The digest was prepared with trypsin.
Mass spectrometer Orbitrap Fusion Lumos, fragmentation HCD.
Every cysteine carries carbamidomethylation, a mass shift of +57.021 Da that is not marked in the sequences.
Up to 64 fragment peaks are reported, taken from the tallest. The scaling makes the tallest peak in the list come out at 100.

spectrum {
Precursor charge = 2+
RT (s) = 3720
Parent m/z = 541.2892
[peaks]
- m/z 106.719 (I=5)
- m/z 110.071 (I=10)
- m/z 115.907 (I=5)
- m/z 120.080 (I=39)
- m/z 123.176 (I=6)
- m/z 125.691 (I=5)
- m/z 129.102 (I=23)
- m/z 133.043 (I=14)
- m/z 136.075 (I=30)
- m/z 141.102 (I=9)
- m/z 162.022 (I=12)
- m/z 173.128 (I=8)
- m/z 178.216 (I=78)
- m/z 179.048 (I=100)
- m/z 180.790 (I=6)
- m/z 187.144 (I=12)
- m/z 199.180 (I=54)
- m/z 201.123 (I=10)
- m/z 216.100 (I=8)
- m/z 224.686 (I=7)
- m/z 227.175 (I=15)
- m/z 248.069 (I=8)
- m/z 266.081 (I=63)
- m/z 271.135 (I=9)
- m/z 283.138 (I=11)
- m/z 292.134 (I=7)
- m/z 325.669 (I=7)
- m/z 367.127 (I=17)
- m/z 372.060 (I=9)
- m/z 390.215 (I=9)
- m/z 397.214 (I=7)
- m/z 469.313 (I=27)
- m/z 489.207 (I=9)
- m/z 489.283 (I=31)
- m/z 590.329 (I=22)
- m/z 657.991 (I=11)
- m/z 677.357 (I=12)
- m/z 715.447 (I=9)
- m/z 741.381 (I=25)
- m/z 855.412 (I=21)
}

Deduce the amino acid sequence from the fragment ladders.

The 2+ precursor ion, m/z 541.2892, has neutral mass 1080.564 Da.

Reading from the C-terminal end, the y series starts at water plus a proton (19.018):
y1 179.048: +160.030 = C(+57.02)
y2 266.081: +87.033 = S
y3 367.127: +101.046 = T
Last y ion to MH+: 714.44 = unidentified residues

b ladder, starting at 1.007 for a proton, read from the N-terminus:
b2 227.175: +226.168 = a mass that would fit L/I + L/I
b ion 469.313: +242.138 = possibly E + L/I, or K + N (order not shown)
b ion 715.447: +246.134 = possibly F + V (order not shown)
Gap from the last b ion to MH+ - H2O: 348.11 = unidentified residues

Result: [gap 226.168][gap 242.138][gap 246.134]TSC, incomplete where a mass is shown.

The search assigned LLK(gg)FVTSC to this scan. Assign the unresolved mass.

226.168 Da is LL, whose residues add up to 226.168.
242.138 Da is K(gg), whose residues add up to 242.138.
246.134 Da is FV, whose residues add up to 246.137.
The peptide's calculated mass is 1080.564 Da.

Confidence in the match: 0.99
Peak annotations: imm(F) (120.080), imm(C(cam)) (133.043), internal VT-28 (173.128), y1 (179.048), a2 (199.180), internal VT (201.123), b2 (227.175), y2-18 (248.069), y2 (266.081), y3 (367.127), internal K(gg)F (390.215), b3 (469.313), internal K(gg)FV (489.283), internal K(gg)FVT (590.329), b5 (715.447)